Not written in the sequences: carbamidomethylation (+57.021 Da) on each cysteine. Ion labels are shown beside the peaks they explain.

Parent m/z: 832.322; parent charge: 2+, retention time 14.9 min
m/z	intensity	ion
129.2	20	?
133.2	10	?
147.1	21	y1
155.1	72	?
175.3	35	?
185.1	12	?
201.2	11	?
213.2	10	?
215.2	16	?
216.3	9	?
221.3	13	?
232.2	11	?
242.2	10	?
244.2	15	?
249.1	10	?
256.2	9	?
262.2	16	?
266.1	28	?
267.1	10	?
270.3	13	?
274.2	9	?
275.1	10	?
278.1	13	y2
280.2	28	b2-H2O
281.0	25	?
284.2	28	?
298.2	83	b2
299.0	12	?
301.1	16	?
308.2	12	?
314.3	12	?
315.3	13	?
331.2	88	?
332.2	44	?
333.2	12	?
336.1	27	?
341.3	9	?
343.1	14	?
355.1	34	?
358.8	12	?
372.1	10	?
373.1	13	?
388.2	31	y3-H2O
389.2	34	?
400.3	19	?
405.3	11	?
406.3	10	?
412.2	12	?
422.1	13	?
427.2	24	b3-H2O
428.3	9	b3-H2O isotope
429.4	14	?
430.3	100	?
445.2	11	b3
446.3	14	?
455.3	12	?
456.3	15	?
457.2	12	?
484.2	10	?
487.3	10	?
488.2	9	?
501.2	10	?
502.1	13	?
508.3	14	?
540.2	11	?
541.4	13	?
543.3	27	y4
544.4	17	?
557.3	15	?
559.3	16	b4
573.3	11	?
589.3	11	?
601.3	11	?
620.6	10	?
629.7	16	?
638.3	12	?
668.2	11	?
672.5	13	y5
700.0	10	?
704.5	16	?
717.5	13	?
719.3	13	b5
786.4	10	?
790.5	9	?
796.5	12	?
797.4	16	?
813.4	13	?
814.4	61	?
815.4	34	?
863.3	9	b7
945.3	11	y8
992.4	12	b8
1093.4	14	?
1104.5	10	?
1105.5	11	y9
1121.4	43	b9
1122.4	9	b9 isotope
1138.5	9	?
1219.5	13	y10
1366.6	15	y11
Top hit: HCFNCGSEEHQMK - 0.99
Theoretical neutral mass: 1662.6337 Da
Cleavages seen: 9 of 12
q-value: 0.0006
Protein's organism: Homo sapiens
Specificity: one end was not made by the enzyme
Residues the ladder does not order: H1-C2, G6-S7, H10-Q11

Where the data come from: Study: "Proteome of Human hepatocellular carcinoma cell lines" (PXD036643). The sample originates from Homo sapiens. The sample: run type: fraction series; strain: HCCLM3; material: cultured cells; health: hepatocellular carcinoma; medium: DMEM with 10% fetal bovine serum; extract: whole-cell lysate tryptic peptides, high-pH reversed-phase fractionated; fraction: 1. The digestion used trypsin. Tandem mass spectra were obtained on Q Exactive HF by means of HCD fragmentation. Fragment m/z values are accurate only to about 0.5.